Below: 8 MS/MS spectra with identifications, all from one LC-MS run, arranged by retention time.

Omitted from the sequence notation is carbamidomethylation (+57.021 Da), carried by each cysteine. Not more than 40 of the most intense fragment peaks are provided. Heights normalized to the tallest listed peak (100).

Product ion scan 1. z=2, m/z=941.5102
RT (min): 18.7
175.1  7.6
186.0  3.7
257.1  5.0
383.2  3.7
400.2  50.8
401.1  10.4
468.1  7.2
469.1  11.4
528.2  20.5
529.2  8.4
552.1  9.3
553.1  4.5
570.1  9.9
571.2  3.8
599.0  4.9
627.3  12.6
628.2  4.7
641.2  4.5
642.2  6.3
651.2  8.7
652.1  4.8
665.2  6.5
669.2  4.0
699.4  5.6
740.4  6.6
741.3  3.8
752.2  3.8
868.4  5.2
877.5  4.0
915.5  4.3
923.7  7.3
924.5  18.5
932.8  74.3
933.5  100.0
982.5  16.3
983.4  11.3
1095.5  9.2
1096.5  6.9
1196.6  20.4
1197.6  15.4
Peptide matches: {"QGANDTVTLNQIVKPQR": "99%"}
Molecular formula: C79H136N26O27
Error: -0.5 ppm
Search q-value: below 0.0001
Protein match: Integrator complex subunit 7 (defl, Q9VT41)
Residues: 916-932
What each peak is:
175.1  7.6 [y1]
186.0  3.7 [b2]
257.1  5.0 [b3]
383.2  3.7 [y3-17]
400.2  50.8 [y3]
401.1  10.4 [y3 M+1]
468.1  7.2 [b5-18]
469.1  11.4 [b5-17]
528.2  20.5 [y4]
529.2  8.4 [y4 M+1]
552.1  9.3 [?]
553.1  4.5 [?]
570.1  9.9 [b6-17]
571.2  3.8 [b6-17 M+1]
599.0  4.9 [y10^2+]
627.3  12.6 [y5]
628.2  4.7 [y5 M+1]
641.2  4.5 [?]
642.2  6.3 [?]
651.2  8.7 [?]
652.1  4.8 [?]
665.2  6.5 [?]
669.2  4.0 [b7-17]
699.4  5.6 [?]
740.4  6.6 [y6]
741.3  3.8 [y6 M+1]
752.2  3.8 [?]
868.4  5.2 [y7]
877.5  4.0 [y16^2+]
915.5  4.3 [?]
923.7  7.3 [?]
924.5  18.5 [?]
932.8  74.3 [precursor-18^2+]
933.5  100.0 [precursor-17^2+]
982.5  16.3 [y8]
983.4  11.3 [y8 M+1]
1095.5  9.2 [y9]
1096.5  6.9 [y9 M+1]
1196.6  20.4 [y10]
1197.6  15.4 [y10 M+1]

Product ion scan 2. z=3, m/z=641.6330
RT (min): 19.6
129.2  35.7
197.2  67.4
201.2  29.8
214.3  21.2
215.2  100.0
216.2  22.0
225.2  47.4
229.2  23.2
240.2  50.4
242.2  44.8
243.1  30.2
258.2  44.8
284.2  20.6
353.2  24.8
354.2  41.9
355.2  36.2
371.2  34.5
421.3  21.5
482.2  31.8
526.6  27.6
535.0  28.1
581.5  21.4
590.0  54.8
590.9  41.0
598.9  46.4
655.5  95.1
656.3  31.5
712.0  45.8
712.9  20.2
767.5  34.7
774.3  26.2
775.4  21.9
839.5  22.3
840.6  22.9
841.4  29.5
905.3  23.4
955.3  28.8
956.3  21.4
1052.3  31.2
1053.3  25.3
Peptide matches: {"VEQSGLGTVFMCTHGGSR": "90%"}
Molecular formula: C79H127N25O27S2
Error: -0.2 ppm
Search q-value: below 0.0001
Protein match: E3 ubiquitin-protein ligase Hakai (Hakai, M9PBE2)
Residues: 223-240
What each peak is:
129.2  35.7 [?]
197.2  67.4 [?]
201.2  29.8 [a2]
214.3  21.2 [?]
215.2  100.0 [?]
216.2  22.0 [?]
225.2  47.4 [?]
229.2  23.2 [b2]
240.2  50.4 [?]
242.2  44.8 [?]
243.1  30.2 [?]
258.2  44.8 [?]
284.2  20.6 [?]
353.2  24.8 [?]
354.2  41.9 [?]
355.2  36.2 [?]
371.2  34.5 [?]
421.3  21.5 [?]
482.2  31.8 [?]
526.6  27.6 [y9^2+]
535.0  28.1 [?]
581.5  21.4 [?]
590.0  54.8 [?]
590.9  41.0 [?]
598.9  46.4 [?]
655.5  95.1 [y12^2+ or b12^2+]
656.3  31.5 [?]
712.0  45.8 [y13^2+]
712.9  20.2 [?]
767.5  34.7 [?]
774.3  26.2 [y7]
775.4  21.9 [?]
839.5  22.3 [?]
840.6  22.9 [?]
841.4  29.5 [?]
905.3  23.4 [y8]
955.3  28.8 [?]
956.3  21.4 [?]
1052.3  31.2 [y9]
1053.3  25.3 [y9 M+1]

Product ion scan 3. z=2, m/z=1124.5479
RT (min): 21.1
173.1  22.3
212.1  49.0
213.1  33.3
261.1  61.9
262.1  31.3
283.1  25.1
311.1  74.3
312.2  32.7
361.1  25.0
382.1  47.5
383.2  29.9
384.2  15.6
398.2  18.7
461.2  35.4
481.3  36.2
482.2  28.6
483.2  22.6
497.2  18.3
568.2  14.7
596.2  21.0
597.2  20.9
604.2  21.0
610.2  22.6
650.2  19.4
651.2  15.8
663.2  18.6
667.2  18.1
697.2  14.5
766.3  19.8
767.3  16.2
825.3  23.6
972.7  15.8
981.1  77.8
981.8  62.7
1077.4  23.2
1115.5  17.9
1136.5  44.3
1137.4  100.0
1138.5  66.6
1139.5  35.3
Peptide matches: {"VLTNSLSNNDINTEESGVVDK": "90%"}
Molecular formula: C92H154N26O39
Error: -2.4 ppm
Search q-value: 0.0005
Protein match: Polycomb protein PHO (pho, Q8ST83)
Residues: 107-127
What each peak is:
173.1  22.3 [?]
212.1  49.0 [?]
213.1  33.3 [?]
261.1  61.9 [?]
262.1  31.3 [y2]
283.1  25.1 [?]
311.1  74.3 [?]
312.2  32.7 [?]
361.1  25.0 [y3]
382.1  47.5 [?]
383.2  29.9 [?]
384.2  15.6 [?]
398.2  18.7 [?]
461.2  35.4 [?]
481.3  36.2 [?]
482.2  28.6 [?]
483.2  22.6 [?]
497.2  18.3 [b5-18]
568.2  14.7 [?]
596.2  21.0 [?]
597.2  20.9 [?]
604.2  21.0 [y6]
610.2  22.6 [b6-18]
650.2  19.4 [?]
651.2  15.8 [?]
663.2  18.6 [?]
667.2  18.1 [?]
697.2  14.5 [b7-18]
766.3  19.8 [?]
767.3  16.2 [?]
825.3  23.6 [?]
972.7  15.8 [?]
981.1  77.8 [?]
981.8  62.7 [?]
1077.4  23.2 [y10]
1115.5  17.9 [precursor-18^2+]
1136.5  44.3 [?]
1137.4  100.0 [?]
1138.5  66.6 [?]
1139.5  35.3 [?]

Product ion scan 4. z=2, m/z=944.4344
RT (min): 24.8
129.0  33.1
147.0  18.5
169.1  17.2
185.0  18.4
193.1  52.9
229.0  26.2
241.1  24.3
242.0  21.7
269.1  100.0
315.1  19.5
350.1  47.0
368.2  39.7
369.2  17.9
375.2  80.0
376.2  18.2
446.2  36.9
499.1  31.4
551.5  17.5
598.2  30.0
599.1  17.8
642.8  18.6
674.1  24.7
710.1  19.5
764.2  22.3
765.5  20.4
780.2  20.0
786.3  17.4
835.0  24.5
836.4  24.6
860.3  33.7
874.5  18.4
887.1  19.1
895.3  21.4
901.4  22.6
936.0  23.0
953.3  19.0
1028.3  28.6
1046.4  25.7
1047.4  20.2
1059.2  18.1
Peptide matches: {"HMVMVDEADLSDVAPMK": "99%"}
Molecular formula: C79H130N20O27S3
Error: -1.8 ppm
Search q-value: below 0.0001
Protein match: Integrator complex subunit 6 (IntS6, Q9W485)
Residues: 642-658
What each peak is:
129.0  33.1 [y1-18]
147.0  18.5 [y1]
169.1  17.2 [?]
185.0  18.4 [?]
193.1  52.9 [?]
229.0  26.2 [?]
241.1  24.3 [a2]
242.0  21.7 [?]
269.1  100.0 [b2]
315.1  19.5 [?]
350.1  47.0 [b3-18]
368.2  39.7 [b3]
369.2  17.9 [?]
375.2  80.0 [y3]
376.2  18.2 [y3 M+1]
446.2  36.9 [y4]
499.1  31.4 [b4]
551.5  17.5 [?]
598.2  30.0 [b5]
599.1  17.8 [?]
642.8  18.6 [?]
674.1  24.7 [?]
710.1  19.5 [?]
764.2  22.3 [?]
765.5  20.4 [?]
780.2  20.0 [?]
786.3  17.4 [?]
835.0  24.5 [?]
836.4  24.6 [?]
860.3  33.7 [y8]
874.5  18.4 [?]
887.1  19.1 [?]
895.3  21.4 [b8-18]
901.4  22.6 [?]
936.0  23.0 [?]
953.3  19.0 [?]
1028.3  28.6 [b9]
1046.4  25.7 [y10]
1047.4  20.2 [y10 M+1]
1059.2  18.1 [?]

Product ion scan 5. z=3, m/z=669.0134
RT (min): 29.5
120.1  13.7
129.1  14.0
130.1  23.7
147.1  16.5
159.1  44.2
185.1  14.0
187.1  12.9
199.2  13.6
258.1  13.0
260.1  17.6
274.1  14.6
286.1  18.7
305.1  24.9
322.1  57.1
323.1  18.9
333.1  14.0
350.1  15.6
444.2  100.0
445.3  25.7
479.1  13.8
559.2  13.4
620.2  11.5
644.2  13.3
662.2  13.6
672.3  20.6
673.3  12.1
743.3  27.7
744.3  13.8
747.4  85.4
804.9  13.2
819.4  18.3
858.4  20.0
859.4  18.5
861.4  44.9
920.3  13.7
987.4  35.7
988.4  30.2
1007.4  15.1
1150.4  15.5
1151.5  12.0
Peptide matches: {"LCLQEVLAASTDTQQLSK": "90%"}
Molecular formula: C84H145N23O31S
Error: -0.7 ppm
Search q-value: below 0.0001
Protein match: Polycomb protein Scm (Scm, Q9VHA0)
Residues: 451-468
What each peak is:
120.1  13.7 [?]
129.1  14.0 [y1-18]
130.1  23.7 [y1-17]
147.1  16.5 [y1]
159.1  44.2 [?]
185.1  14.0 [?]
187.1  12.9 [?]
199.2  13.6 [?]
258.1  13.0 [b4^2+]
260.1  17.6 [?]
274.1  14.6 [b2]
286.1  18.7 [?]
305.1  24.9 [?]
322.1  57.1 [?]
323.1  18.9 [?]
333.1  14.0 [?]
350.1  15.6 [?]
444.2  100.0 [?]
445.3  25.7 [?]
479.1  13.8 [?]
559.2  13.4 [?]
620.2  11.5 [?]
644.2  13.3 [b5]
662.2  13.6 [?]
672.3  20.6 [y13-18^2+]
673.3  12.1 [?]
743.3  27.7 [b6]
744.3  13.8 [b6 M+1]
747.4  85.4 [?]
804.9  13.2 [?]
819.4  18.3 [y7]
858.4  20.0 [?]
859.4  18.5 [?]
861.4  44.9 [?]
920.3  13.7 [y8]
987.4  35.7 [?]
988.4  30.2 [?]
1007.4  15.1 [y9]
1150.4  15.5 [?]
1151.5  12.0 [?]

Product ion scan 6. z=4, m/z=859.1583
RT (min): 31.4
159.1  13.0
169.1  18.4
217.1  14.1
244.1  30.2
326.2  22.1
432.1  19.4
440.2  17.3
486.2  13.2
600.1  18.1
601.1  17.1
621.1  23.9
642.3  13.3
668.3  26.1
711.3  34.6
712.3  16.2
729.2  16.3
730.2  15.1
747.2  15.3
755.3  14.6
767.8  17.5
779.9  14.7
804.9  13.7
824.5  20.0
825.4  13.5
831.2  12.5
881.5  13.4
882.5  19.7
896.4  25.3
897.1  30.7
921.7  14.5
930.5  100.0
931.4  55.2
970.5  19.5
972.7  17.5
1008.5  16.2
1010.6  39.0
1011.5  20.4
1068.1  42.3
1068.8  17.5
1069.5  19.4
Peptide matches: {"SENTWEPVENLDCPDLIANFEESLKNNKK": "90%"}
Molecular formula: C148H229N39O53S
Error: -3.0 ppm
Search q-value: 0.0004
Protein match: GM01918p (HP1b, Q95SE0)
Residues: 31-59
What each peak is:
159.1  13.0 [imm(W)]
169.1  18.4 [?]
217.1  14.1 [b2]
244.1  30.2 [?]
326.2  22.1 [?]
432.1  19.4 [b4]
440.2  17.3 [?]
486.2  13.2 [y4-17]
600.1  18.1 [?]
601.1  17.1 [?]
621.1  23.9 [?]
642.3  13.3 [?]
668.3  26.1 [?]
711.3  34.6 [y12^2+]
712.3  16.2 [?]
729.2  16.3 [b6-18]
730.2  15.1 [?]
747.2  15.3 [b6]
755.3  14.6 [?]
767.8  17.5 [y13^2+]
779.9  14.7 [?]
804.9  13.7 [?]
824.5  20.0 [y14^2+]
825.4  13.5 [?]
831.2  12.5 [?]
881.5  13.4 [?]
882.5  19.7 [?]
896.4  25.3 [?]
897.1  30.7 [?]
921.7  14.5 [?]
930.5  100.0 [y16^2+]
931.4  55.2 [?]
970.5  19.5 [?]
972.7  17.5 [?]
1008.5  16.2 [?]
1010.6  39.0 [y17^2+]
1011.5  20.4 [?]
1068.1  42.3 [y18^2+]
1068.8  17.5 [?]
1069.5  19.4 [?]

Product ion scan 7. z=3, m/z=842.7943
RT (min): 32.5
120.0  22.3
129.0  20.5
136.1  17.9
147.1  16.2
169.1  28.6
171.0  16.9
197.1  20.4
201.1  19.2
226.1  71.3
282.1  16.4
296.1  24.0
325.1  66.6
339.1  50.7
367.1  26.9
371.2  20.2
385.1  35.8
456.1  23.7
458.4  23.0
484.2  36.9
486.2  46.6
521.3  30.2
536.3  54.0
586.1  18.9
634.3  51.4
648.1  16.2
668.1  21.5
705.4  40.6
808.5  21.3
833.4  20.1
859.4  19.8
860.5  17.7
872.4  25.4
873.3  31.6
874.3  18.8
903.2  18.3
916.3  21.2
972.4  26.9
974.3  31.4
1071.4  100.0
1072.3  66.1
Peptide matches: {"ELAAVPVQPVLPQIPTEEEPEIK": "90%"}
Molecular formula: C115H188N26O37
Error: -0.7 ppm
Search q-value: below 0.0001
What each peak is:
120.0  22.3 [?]
129.0  20.5 [y1-18]
136.1  17.9 [?]
147.1  16.2 [y1]
169.1  28.6 [?]
171.0  16.9 [?]
197.1  20.4 [?]
201.1  19.2 [?]
226.1  71.3 [?]
282.1  16.4 [?]
296.1  24.0 [b3-18]
325.1  66.6 [?]
339.1  50.7 [?]
367.1  26.9 [b4-18]
371.2  20.2 [y3-18]
385.1  35.8 [b4]
456.1  23.7 [?]
458.4  23.0 [?]
484.2  36.9 [b5]
486.2  46.6 [y4]
521.3  30.2 [?]
536.3  54.0 [y9^2+]
586.1  18.9 [?]
634.3  51.4 [?]
648.1  16.2 [?]
668.1  21.5 [?]
705.4  40.6 [y12^2+]
808.5  21.3 [b8]
833.4  20.1 [?]
859.4  19.8 [?]
860.5  17.7 [?]
872.4  25.4 [?]
873.3  31.6 [y7]
874.3  18.8 [y7 M+1]
903.2  18.3 [?]
916.3  21.2 [?]
972.4  26.9 [?]
974.3  31.4 [y8]
1071.4  100.0 [y9]
1072.3  66.1 [y9 M+1]

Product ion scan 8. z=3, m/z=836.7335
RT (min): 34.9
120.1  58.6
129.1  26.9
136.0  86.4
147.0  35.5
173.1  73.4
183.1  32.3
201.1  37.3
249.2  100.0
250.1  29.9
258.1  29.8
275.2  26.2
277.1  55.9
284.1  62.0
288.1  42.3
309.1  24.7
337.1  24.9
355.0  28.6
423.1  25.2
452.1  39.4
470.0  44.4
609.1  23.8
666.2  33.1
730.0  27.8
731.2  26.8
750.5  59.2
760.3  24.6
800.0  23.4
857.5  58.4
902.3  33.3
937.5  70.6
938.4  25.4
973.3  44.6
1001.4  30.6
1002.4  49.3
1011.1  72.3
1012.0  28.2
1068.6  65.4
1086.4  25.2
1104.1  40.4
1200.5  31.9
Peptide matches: {"EATADFCDVWLNIAHVYVEQK": "99%"}
Molecular formula: C113H166N28O35S
Error: -0.2 ppm
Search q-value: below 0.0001
Protein match: Ctr9, isoform A (Ctr9, Q7K0X3)
Residues: 675-695
What each peak is:
120.1  58.6 [imm(F)]
129.1  26.9 [y1-18 or y2-18^2+]
136.0  86.4 [imm(Y)]
147.0  35.5 [y1]
173.1  73.4 [a2]
183.1  32.3 [?]
201.1  37.3 [b2]
249.2  100.0 [?]
250.1  29.9 [?]
258.1  29.8 [y2-17]
275.2  26.2 [y2]
277.1  55.9 [?]
284.1  62.0 [?]
288.1  42.3 [?]
309.1  24.7 [?]
337.1  24.9 [?]
355.0  28.6 [b4-18]
423.1  25.2 [?]
452.1  39.4 [?]
470.0  44.4 [?]
609.1  23.8 [?]
666.2  33.1 [y5]
730.0  27.8 [?]
731.2  26.8 [?]
750.5  59.2 [y12^2+]
760.3  24.6 [?]
800.0  23.4 [y13^2+]
857.5  58.4 [y14^2+]
902.3  33.3 [y7]
937.5  70.6 [y15^2+]
938.4  25.4 [?]
973.3  44.6 [y8]
1001.4  30.6 [?]
1002.4  49.3 [?]
1011.1  72.3 [y16^2+]
1012.0  28.2 [?]
1068.6  65.4 [y17^2+]
1086.4  25.2 [y9]
1104.1  40.4 [y18^2+]
1200.5  31.9 [y10]

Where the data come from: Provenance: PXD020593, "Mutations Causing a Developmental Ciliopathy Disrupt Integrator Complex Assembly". The study covers Drosophila melanogaster and Homo sapiens. Recorded for this sample: strain: S2. The enzyme used for digestion was trypsin. Instrument used: Orbitrap Fusion. Expect fragment mass errors of up to 0.5 m/z.